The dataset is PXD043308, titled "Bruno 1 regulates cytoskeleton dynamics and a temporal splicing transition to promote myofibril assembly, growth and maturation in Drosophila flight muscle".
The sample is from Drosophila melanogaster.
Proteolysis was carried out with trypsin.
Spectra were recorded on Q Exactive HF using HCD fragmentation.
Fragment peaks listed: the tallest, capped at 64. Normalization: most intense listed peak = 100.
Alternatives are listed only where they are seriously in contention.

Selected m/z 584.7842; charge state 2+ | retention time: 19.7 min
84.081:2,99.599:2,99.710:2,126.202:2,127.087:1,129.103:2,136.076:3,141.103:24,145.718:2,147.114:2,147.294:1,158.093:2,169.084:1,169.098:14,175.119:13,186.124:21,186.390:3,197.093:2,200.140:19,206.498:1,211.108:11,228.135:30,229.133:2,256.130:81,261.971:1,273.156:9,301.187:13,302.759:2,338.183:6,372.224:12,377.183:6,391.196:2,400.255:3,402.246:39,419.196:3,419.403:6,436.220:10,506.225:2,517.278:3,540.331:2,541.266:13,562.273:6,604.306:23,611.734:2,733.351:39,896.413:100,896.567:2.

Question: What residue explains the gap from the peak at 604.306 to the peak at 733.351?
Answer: A gap of 129.045 fits glutamate (E), residue mass 129.043.

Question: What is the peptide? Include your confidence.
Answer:
- SK[+57.0215]YESDGVAR | 0.85
- anything else | 0.15

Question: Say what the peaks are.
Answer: 136.076 (Imm-Y), 158.093 (y1-NH3), 175.119 (y1), 228.135 (int. GVA), 229.133 (y2-NH3), 256.130 (b2-NH3), 273.156 (b2), 402.246 (y4), 419.196 (b3-NH3), 436.220 (b3), 517.278 (y5), 541.266 (y9++), 604.306 (y6), 733.351 (y7), 896.413 (y8)